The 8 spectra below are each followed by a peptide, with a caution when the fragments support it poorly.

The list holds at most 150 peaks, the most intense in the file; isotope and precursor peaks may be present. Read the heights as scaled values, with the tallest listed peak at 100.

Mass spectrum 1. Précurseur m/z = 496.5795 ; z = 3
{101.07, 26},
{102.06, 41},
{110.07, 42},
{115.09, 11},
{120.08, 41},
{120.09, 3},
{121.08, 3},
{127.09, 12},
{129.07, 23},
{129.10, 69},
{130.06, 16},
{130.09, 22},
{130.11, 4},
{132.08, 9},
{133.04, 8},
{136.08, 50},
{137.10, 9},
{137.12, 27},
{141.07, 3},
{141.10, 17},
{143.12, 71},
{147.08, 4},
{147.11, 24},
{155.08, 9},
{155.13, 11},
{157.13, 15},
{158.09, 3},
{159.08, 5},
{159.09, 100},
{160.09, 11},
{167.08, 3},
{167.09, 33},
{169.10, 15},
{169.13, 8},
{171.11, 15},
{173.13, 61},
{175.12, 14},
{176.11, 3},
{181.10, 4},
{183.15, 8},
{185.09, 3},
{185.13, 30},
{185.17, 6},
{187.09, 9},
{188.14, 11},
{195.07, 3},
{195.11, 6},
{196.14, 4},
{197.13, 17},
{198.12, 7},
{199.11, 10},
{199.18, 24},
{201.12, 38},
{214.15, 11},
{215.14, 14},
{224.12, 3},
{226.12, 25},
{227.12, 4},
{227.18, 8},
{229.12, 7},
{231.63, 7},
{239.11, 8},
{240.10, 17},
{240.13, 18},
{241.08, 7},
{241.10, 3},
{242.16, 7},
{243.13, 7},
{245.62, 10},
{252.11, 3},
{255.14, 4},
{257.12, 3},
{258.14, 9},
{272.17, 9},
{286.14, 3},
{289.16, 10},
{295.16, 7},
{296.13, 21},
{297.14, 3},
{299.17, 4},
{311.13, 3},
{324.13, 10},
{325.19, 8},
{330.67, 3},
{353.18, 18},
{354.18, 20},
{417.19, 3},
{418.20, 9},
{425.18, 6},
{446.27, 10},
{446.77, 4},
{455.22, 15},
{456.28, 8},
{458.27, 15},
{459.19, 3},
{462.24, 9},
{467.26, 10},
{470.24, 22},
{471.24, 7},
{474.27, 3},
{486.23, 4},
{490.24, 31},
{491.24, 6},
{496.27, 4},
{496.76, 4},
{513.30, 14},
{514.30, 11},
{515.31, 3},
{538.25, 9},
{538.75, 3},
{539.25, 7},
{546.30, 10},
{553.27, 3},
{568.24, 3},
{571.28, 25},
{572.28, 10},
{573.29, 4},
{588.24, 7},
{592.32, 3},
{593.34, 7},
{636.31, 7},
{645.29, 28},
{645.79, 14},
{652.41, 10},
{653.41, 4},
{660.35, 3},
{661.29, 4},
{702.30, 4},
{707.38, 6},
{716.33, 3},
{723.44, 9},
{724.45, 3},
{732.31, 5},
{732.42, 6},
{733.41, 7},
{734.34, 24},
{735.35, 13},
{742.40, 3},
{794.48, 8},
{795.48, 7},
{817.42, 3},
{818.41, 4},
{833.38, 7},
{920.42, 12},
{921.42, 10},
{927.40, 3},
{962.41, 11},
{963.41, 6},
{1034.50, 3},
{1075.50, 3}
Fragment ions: y1 at 147.11; y3 at 470.24; y4 at 571.28; y4++ at 286.14; y5 at 734.34; y6 at 920.42; b2 at 199.11; b4 at 455.22; y1-H2O at 129.10; y1-NH3 at 130.09; y2-H2O at 258.14; y4-H2O at 553.27; y5-H2O at 716.33; y9-H2O++ at 636.31; b2-H2O at 181.10; a2 at 171.11; a3 at 299.17; int(PQQ) at 354.18; int(TH(cam)E) at 425.18; int(PQQL) at 467.26; int(YTH(cam)E) at 588.24; imm. Q at 101.07; imm. E at 102.06; imm. H at 110.07; imm. Y at 136.08; imm. W at 159.09; y1-H2O M+1 at 130.11; imm. W M+1 at 160.09; y3 M+1 at 471.24; y4 M+1 at 572.28; y4 M+2 at 573.29; y5 M+1 at 735.35; y6 M+1 at 921.42
Proposed sequence: TPQQLWYTH(cam)EK
Assignment confidence: moderate, 70%
Close rivals: none

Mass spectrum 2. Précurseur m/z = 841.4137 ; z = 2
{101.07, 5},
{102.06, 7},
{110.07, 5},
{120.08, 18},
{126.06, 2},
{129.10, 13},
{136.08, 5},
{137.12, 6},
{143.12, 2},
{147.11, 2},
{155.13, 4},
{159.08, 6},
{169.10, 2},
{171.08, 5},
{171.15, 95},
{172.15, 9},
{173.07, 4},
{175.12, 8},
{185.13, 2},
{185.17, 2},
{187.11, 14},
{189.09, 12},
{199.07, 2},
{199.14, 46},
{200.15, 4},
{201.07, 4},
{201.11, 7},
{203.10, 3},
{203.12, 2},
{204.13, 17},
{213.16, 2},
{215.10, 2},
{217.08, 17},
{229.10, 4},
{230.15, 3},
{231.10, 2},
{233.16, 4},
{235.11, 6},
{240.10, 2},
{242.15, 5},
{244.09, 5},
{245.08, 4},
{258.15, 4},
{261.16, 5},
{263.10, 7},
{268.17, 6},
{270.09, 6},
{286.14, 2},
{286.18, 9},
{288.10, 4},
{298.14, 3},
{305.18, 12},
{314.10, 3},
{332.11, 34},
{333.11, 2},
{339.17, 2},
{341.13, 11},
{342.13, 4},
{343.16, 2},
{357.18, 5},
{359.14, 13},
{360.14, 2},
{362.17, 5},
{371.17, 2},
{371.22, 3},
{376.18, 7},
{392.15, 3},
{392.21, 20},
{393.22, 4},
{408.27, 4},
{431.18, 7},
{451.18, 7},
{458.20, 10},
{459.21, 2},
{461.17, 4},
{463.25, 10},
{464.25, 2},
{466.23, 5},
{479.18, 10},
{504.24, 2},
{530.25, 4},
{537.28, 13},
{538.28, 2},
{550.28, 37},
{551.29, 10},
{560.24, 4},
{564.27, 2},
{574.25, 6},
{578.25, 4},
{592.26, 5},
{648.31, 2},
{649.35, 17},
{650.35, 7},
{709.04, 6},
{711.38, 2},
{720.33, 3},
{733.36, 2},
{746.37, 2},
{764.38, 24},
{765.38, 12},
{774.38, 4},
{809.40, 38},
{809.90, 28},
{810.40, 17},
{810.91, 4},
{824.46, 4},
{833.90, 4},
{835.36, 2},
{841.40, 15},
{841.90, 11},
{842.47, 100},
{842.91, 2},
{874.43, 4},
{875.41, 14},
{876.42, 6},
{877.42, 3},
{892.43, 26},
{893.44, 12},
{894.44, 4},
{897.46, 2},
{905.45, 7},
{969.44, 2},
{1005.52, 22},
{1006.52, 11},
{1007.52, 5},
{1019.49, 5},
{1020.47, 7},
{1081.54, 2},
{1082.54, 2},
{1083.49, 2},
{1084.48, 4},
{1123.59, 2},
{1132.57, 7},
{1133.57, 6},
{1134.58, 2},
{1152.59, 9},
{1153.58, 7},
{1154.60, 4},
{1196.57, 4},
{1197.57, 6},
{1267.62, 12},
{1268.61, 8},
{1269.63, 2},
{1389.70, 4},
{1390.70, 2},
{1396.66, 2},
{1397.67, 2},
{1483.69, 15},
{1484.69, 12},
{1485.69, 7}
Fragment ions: none
Proposed sequence: unassigned

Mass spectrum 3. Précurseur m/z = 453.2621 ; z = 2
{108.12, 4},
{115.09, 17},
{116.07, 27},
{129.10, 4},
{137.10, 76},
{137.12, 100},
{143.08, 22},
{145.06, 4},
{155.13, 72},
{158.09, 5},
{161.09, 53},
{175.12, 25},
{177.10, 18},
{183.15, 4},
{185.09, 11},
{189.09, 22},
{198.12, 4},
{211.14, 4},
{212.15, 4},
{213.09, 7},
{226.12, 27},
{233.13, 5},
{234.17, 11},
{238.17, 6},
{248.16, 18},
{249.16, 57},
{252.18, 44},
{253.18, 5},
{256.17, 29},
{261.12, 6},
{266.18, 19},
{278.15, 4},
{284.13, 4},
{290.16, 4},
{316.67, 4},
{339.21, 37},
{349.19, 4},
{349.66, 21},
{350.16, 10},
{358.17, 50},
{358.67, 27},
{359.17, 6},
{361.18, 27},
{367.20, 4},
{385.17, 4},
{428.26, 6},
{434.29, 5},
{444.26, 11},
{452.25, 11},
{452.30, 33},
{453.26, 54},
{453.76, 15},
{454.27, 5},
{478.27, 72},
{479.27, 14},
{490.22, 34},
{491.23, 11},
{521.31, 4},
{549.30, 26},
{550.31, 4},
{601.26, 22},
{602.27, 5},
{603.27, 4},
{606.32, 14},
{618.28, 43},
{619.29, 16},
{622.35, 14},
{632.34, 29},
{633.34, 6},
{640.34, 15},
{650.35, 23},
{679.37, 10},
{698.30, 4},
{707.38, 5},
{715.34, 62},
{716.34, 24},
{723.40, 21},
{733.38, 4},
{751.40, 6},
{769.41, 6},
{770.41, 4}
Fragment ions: y1 at 155.13; y2 at 256.17; y4 at 428.26; y6 at 640.34; b2 at 266.18; b4 at 478.27; b5 at 549.30; b6 at 650.35; b7 at 751.40; y1-H2O at 137.12; y2-H2O at 238.17; y3-H2O at 339.21; b2-NH3 at 249.16; b6-H2O at 632.34; b6-H2O++ at 316.67; b7-H2O at 733.38; b7-H2O++ at 367.20; a5 at 521.31; a6 at 622.35; a7 at 723.40; precursor-H2O++ at 444.26; precursor++ at 453.26; int(PDA) at 284.13; int(PDAT) at 385.17; precursor++ M+1 at 453.76; b4 M+1 at 479.27; b5 M+1 at 550.31
Proposed sequence: VR(+10)PDATTK(+8)
Assignment confidence: very strong, 99%
Close rivals: none

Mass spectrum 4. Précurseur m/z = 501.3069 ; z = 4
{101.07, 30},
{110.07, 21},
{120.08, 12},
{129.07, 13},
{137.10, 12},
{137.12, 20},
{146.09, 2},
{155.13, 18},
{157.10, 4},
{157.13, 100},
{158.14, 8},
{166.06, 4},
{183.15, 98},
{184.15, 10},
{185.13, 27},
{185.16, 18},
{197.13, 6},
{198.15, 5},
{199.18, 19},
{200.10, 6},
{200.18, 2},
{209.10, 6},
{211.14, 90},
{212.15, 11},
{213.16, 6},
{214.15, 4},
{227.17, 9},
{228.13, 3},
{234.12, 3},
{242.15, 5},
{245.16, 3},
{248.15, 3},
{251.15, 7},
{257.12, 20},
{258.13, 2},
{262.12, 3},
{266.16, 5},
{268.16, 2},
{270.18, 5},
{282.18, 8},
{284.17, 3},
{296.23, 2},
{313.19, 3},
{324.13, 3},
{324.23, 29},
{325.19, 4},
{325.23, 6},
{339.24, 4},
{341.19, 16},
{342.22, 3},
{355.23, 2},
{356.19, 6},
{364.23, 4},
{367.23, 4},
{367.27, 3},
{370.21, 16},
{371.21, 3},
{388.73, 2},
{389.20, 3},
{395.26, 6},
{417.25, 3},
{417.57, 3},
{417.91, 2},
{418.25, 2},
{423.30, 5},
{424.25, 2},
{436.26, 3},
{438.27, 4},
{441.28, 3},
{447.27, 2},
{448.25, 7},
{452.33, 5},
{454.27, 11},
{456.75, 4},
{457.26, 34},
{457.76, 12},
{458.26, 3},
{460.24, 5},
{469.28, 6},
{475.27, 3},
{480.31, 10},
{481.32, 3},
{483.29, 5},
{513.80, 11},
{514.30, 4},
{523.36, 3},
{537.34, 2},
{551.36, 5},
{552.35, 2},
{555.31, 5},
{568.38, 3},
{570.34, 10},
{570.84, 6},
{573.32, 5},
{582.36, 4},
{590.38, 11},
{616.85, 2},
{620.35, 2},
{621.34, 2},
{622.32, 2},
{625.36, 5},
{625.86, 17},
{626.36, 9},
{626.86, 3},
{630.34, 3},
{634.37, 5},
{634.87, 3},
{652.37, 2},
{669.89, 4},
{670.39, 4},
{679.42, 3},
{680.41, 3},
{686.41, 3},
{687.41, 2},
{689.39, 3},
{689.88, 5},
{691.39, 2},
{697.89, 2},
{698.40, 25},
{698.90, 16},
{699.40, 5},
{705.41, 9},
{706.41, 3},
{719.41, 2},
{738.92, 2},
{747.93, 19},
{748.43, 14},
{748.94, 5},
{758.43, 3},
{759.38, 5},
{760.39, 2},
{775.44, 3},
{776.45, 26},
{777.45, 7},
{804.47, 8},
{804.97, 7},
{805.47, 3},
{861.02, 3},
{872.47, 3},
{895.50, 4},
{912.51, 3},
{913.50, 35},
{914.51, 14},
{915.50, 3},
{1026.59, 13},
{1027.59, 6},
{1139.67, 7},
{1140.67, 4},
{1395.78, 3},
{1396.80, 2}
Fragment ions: y1 at 155.13; y2 at 284.17; y3 at 341.19; y4 at 454.27; y5 at 590.38; y6 at 705.41; y7 at 776.45; y7++ at 388.73; y8 at 913.50; y8++ at 457.26; y9 at 1026.59; y9++ at 513.80; y10 at 1139.67; y10++ at 570.34; y11++ at 634.37; y12++ at 669.89; y13 at 1395.78; y13++ at 698.40; y14++ at 747.93; y15++ at 804.47; y16++ at 861.02; b2 at 185.13; b3 at 282.18; b4 at 395.26; y1-H2O at 137.12; y2-H2O at 266.16; y4-H2O at 436.26; y7-H2O at 758.43; y8-H2O at 895.50; y8-H2O++ at 448.25; y11-H2O++ at 625.36; y11-NH3++ at 625.86; y13-H2O++ at 689.39; y13-NH3++ at 689.88; y14-H2O++ at 738.92; a2 at 157.13; int(GA) at 129.07; int(VG) at 157.10; int(LP-CO) at 183.15; int(IV-CO) at 185.16; int(LI-CO) at 199.18; int(AQ) at 200.10; int(HA) at 209.10; int(LP) at 211.14; int(IV) at 213.16; int(QL-CO) at 214.15; int(LI) at 227.17; int(VGA) at 228.13; int(QL) at 242.15; int(IH) at 251.15; int(GAQ) at 257.12; int(IVG) at 270.18; int(AQL) at 313.19; int(HAD) at 324.13; int(LPL) at 324.23; int(QLI) at 355.23; int(VGAQ) at 356.19; int(LIH) at 364.23; int(GAQL) at 370.21; int(PLIV) at 423.30; int(HADK(+8)) at 460.24; int(PLIVG) at 480.31; imm. Q at 101.07; imm. H at 110.07; a2 M+1 at 158.14; int(LP-CO) M+1 at 184.15; int(LI-CO) M+1 at 200.18; int(LP) M+1 at 212.15; int(GAQ) M+1 at 258.13; int(LPL) M+1 at 325.23; y8++ M+1 at 457.76; y8++ M+2 at 458.26; int(PLIVG) M+1 at 481.32; y9++ M+1 at 514.30; y10++ M+1 at 570.84; y11-NH3++ M+1 at 626.36; y11-NH3++ M+2 at 626.86; y11++ M+1 at 634.87; y12++ M+1 at 670.39; y13++ M+1 at 698.90; y13++ M+2 at 699.40; y6 M+1 at 706.41; y14++ M+1 at 748.43; y14++ M+2 at 748.94; y7 M+1 at 777.45; y15++ M+1 at 804.97; y15++ M+2 at 805.47; y8 M+1 at 914.51; y8 M+2 at 915.50; y9 M+1 at 1027.59; y10 M+1 at 1140.67
Proposed sequence: ALPLIVGAQLIHADK(+8)LGEK(+8)
Assignment confidence: very strong, 99%
Close rivals: none

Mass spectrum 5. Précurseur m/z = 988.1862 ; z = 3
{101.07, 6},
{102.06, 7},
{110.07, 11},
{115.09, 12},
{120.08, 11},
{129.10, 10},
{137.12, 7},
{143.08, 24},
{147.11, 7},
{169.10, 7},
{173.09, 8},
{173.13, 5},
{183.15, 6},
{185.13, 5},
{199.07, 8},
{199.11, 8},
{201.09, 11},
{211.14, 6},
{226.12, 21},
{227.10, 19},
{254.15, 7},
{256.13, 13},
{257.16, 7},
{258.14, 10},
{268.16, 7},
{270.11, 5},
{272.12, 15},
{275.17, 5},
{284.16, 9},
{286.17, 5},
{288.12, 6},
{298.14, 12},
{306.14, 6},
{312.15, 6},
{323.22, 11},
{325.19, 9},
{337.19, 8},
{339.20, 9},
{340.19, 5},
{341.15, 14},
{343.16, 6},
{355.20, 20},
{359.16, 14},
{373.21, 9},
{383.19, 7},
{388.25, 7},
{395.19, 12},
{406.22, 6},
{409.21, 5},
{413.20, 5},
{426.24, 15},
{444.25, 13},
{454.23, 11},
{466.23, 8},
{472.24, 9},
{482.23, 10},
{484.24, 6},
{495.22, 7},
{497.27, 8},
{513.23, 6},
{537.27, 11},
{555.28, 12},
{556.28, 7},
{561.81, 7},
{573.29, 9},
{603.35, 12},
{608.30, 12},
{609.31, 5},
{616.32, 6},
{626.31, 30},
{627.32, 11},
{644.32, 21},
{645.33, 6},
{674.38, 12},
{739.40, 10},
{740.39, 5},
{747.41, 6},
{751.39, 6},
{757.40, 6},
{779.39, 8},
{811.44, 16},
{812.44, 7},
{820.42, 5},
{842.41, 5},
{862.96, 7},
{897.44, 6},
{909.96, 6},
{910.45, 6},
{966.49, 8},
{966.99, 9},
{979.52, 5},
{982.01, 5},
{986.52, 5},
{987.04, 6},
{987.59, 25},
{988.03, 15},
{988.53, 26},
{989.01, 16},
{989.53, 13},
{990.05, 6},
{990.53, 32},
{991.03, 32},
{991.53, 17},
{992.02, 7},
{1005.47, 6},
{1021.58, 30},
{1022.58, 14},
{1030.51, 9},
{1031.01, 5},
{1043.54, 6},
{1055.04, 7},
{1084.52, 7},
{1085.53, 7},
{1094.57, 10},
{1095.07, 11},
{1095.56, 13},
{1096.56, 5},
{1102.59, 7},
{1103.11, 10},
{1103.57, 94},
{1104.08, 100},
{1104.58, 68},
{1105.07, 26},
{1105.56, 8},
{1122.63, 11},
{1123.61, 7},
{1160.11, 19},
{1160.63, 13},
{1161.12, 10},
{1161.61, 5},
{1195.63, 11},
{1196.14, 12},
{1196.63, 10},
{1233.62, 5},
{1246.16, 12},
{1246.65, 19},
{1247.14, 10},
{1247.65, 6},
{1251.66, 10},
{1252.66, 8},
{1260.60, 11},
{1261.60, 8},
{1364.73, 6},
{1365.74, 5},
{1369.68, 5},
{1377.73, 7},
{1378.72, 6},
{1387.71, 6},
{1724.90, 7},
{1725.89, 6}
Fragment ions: none
Proposed sequence: unidentified

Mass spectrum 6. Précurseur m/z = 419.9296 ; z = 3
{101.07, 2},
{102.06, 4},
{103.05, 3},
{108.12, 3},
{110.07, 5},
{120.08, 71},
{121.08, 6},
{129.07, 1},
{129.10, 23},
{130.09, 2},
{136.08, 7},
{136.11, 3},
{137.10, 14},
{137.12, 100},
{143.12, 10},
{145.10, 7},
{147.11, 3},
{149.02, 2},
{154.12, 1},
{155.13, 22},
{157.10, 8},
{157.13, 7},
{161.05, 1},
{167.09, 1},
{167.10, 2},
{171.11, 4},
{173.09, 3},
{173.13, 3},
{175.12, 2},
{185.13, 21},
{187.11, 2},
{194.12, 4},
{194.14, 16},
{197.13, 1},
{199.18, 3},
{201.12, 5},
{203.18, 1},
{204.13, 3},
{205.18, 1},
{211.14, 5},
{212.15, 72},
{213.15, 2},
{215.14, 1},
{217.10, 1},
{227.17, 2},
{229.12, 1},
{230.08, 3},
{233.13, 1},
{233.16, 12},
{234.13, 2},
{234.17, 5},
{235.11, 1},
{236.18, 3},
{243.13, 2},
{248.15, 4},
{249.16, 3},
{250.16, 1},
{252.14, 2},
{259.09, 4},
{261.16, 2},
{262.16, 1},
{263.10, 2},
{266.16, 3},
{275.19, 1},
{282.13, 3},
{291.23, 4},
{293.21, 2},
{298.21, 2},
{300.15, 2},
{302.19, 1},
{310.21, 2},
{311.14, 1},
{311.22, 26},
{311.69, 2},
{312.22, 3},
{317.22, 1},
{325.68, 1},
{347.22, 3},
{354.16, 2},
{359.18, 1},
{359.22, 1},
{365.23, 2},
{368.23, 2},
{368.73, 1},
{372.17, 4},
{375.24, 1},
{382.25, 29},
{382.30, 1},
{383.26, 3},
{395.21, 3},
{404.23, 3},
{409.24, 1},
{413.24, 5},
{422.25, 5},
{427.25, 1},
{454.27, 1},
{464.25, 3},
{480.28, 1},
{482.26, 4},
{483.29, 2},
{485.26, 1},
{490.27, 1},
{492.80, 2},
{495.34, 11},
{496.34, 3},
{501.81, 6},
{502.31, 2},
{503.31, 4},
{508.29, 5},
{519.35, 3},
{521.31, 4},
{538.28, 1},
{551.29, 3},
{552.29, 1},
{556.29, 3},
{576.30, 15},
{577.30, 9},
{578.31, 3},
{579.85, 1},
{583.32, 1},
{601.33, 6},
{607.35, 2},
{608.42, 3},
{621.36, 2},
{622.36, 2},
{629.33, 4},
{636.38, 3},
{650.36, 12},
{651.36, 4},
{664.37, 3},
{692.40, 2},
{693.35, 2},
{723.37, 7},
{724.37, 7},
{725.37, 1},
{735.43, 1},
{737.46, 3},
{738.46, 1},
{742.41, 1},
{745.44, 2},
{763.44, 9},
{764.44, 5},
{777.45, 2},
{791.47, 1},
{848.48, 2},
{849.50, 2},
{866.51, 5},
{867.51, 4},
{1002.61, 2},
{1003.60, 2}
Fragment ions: y1 at 155.13; y2 at 212.15; y3 at 311.22; y4 at 382.25; y5 at 495.34; y6 at 608.42; y7 at 737.46; y8 at 866.51; y9 at 1002.61; y9++ at 501.81; y11++ at 579.85; b2 at 157.10; b5 at 521.31; b5++ at 261.16; b6 at 650.36; b6++ at 325.68; b7 at 763.44; y1-H2O at 137.12; y2-H2O at 194.14; y3-H2O at 293.21; y4-NH3 at 365.23; y8-H2O at 848.48; y9-H2O++ at 492.80; b5-H2O at 503.31; b7-H2O at 745.44; a2 at 129.10; a6 at 622.36; int(LLA) at 298.21; int(EEL-H2O) at 354.16; int(EEL) at 372.17; int(GVK(+8)E) at 422.25; int(ELLA) at 427.25; int(EELL) at 485.26; int(K(+8)EEL) at 508.29; imm. E at 102.06; y2 M+1 at 213.15; y3 M+1 at 312.22; y4 M+1 at 383.26; y5 M+1 at 496.34; y9++ M+1 at 502.31; b6 M+1 at 651.36; y7 M+1 at 738.46; b7 M+1 at 764.44; y8 M+1 at 867.51; y9 M+1 at 1003.60
Proposed sequence: VGVK(+8)EELLAVGK(+8)
Assignment confidence: very strong, 99%
Close rivals: none

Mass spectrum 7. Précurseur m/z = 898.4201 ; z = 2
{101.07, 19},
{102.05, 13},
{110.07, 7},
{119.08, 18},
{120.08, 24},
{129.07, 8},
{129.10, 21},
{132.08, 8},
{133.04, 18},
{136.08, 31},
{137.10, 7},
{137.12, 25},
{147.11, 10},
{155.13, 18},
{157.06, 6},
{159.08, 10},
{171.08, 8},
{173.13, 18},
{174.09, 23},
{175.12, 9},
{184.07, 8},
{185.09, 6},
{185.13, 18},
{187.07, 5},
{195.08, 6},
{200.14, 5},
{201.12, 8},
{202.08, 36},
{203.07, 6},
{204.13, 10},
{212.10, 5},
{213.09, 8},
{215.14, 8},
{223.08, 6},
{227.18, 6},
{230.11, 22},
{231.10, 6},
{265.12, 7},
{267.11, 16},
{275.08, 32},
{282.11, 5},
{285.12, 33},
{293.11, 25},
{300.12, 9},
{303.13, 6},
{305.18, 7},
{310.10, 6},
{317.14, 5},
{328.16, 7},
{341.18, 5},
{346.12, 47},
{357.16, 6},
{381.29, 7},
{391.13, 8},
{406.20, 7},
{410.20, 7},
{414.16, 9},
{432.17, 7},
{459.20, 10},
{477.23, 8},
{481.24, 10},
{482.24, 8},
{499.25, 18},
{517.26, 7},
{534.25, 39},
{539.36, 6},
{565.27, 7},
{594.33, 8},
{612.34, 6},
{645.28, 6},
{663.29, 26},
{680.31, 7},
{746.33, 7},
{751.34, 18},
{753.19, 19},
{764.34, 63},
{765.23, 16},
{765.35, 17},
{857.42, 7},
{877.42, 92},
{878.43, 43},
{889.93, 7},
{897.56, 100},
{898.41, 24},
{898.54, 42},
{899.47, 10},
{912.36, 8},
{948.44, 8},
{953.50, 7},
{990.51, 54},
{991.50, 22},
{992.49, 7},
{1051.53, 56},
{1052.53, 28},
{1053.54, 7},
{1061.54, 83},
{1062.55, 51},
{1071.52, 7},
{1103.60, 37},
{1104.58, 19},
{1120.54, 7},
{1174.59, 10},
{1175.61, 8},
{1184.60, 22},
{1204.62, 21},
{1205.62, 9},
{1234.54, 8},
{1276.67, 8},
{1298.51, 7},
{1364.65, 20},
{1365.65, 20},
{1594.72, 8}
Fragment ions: y1 at 147.11; y3 at 305.18; y4 at 477.23; y5 at 534.25; y6 at 663.29; y7 at 764.34; y8 at 877.42; y9 at 990.51; y10 at 1103.60; y11 at 1204.62; y12 at 1364.65; b2 at 202.08; b3 at 303.13; b4 at 432.17; y1-H2O at 129.10; y2-H2O at 200.14; y2-NH3 at 201.12; y6-H2O at 645.28; y7-H2O at 746.33; b2-H2O at 184.07; b3-H2O at 285.12; b4-H2O at 414.16; a2 at 174.09; int(TEC(cam)) at 391.13; imm. E at 102.05; imm. C(cam) at 133.04; y7 M+1 at 765.35; y8 M+1 at 878.43; y11 M+1 at 1205.62; y12 M+1 at 1365.65
Proposed sequence: NSTEC(cam)TLILTEGD(cam)SAK
Assignment confidence: strong, 90%
Close rivals: none

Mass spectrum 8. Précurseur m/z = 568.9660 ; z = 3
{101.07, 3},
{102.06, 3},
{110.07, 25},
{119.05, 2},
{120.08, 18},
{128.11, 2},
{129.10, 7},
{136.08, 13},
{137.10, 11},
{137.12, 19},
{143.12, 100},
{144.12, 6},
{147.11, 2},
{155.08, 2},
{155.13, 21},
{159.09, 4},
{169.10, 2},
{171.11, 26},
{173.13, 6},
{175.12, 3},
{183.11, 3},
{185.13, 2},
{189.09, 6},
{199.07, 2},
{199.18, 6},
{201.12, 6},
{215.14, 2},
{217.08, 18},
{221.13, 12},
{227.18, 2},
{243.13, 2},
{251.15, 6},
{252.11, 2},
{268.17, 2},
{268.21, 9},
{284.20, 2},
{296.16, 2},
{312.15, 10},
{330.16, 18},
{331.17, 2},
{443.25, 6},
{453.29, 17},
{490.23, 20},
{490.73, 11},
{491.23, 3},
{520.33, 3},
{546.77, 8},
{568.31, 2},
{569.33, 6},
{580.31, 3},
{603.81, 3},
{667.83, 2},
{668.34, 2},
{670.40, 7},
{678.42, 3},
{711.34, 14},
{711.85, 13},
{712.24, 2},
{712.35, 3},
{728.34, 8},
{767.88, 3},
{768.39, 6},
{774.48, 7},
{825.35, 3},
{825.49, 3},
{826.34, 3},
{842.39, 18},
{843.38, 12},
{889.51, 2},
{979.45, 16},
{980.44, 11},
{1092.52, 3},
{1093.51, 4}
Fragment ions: y1 at 155.13; y2 at 268.21; y4 at 453.29; y6 at 728.34; y7 at 842.39; y8 at 979.45; y8++ at 490.23; y9 at 1092.52; y9++ at 546.77; y11++ at 667.83; y12++ at 711.34; y13++ at 767.88; b2 at 171.11; b3 at 284.20; y1-H2O at 137.12; a2 at 143.12; int(LS-CO) at 173.13; int(LS-H2O) at 183.11; int(SE-CO) at 189.09; int(SE-H2O) at 199.07; int(LL-CO) at 199.18; int(LS) at 201.12; int(EL-CO) at 215.14; int(SE) at 217.08; int(LL) at 227.18; int(EL) at 243.13; int(LH) at 251.15; int(HN) at 252.11; int(LSE-H2O) at 312.15; int(LSE) at 330.16; int(LLSE) at 443.25; imm. Q at 101.07; imm. E at 102.06; imm. H at 110.07; a2 M+1 at 144.12; int(LSE) M+1 at 331.17; y8++ M+1 at 490.73; y8++ M+2 at 491.23; y11++ M+1 at 668.34; y12++ M+1 at 711.85; y12++ M+2 at 712.35; y7 M+1 at 843.38; y8 M+1 at 980.44; y9 M+1 at 1093.51
Proposed sequence: GLLSELLHNC(cam)DGQLK(+8)
Assignment confidence: very strong, 99%
Close rivals: none

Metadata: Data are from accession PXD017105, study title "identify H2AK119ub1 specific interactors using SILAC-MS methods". The sample derives from Homo sapiens. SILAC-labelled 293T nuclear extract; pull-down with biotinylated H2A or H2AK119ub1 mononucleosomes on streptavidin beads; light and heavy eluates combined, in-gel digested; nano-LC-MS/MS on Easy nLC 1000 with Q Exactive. Sample details: strain: HEK293T; material: nuclear extract pull-down; extract: mononucleosome pull-down, in-gel digest; bait: H2AK119ub1 mononucleosome and unmodified H2A mononucleosome mixed. The digesting enzyme was trypsin. Fragment spectra were generated by HCD and measured on Q Exactive.